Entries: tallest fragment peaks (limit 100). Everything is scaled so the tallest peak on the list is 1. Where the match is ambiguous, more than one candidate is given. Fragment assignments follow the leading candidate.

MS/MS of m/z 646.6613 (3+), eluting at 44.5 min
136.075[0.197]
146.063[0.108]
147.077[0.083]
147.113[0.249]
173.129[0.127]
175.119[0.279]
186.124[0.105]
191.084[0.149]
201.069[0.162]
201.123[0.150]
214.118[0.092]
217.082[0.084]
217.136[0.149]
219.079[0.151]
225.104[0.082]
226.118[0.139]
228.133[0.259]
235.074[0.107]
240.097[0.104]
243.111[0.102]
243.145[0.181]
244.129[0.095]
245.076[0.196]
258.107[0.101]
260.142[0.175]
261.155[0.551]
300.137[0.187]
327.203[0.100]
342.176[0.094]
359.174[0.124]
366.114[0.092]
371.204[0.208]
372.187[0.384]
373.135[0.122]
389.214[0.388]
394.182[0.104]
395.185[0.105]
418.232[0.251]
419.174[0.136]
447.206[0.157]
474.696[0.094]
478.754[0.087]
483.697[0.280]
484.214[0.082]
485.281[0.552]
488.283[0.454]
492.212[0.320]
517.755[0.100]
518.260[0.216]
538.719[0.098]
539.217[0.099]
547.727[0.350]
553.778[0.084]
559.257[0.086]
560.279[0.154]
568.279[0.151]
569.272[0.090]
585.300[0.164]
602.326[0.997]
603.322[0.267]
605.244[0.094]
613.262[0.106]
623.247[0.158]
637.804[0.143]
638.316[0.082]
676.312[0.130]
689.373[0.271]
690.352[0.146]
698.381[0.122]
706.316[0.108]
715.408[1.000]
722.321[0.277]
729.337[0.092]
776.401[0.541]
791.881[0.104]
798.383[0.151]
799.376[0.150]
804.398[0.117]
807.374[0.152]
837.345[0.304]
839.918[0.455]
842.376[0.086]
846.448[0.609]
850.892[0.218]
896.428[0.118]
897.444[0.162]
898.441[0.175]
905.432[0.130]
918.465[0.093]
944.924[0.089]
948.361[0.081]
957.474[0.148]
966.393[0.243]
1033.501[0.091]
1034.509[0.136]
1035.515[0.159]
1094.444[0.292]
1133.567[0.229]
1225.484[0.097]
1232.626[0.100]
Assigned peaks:
* 147.11 = y1
* 418.23 = y4
* 676.31 = y6
* 804.40 = y7
* 1133.57 = y10
* 1232.63 = y11
* 690.35 = y12^2
* 839.92 = y15^2
* 560.28 = y15^3
* 905.43 = y16^2
* 260.14 = b2
* 1035.52 = b9
* 518.26 = b9^2
* 896.43 = b16^2
* 243.11 = b2-17
Hits:
1) KMPCVFVTEVKEEPSSK 90%
PTMs: none | Mass error: -0.9 ppm | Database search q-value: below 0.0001 | Protein's organism: Homo sapiens | Order taken from the database: P3-V5, T8-E9, P14-S16
Another precursor seems to contribute: MSM[Oxidation]KEVDEQMLNVQNK/3 at m/z 647.30, with b2 219.08, y2 261.16, b3 366.11, y3 389.21, y4 488.28, y5 602.33, b5 623.25, y6 715.41, b6 722.32, b7 837.35, y7 846.45, b8 966.39, b9 1094.44, b10 1225.48

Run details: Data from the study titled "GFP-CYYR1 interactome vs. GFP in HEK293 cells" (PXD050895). The specimen is from Homo sapiens. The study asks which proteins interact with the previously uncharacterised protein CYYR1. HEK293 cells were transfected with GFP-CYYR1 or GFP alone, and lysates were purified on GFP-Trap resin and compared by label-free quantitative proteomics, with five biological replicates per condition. Sample conditions: strain: HEK293; material: cell lysate; extract: GFP-Trap affinity pull-down. For digestion, trypsin was used. Spectra from Q Exactive HF-X, fragmentation method HCD.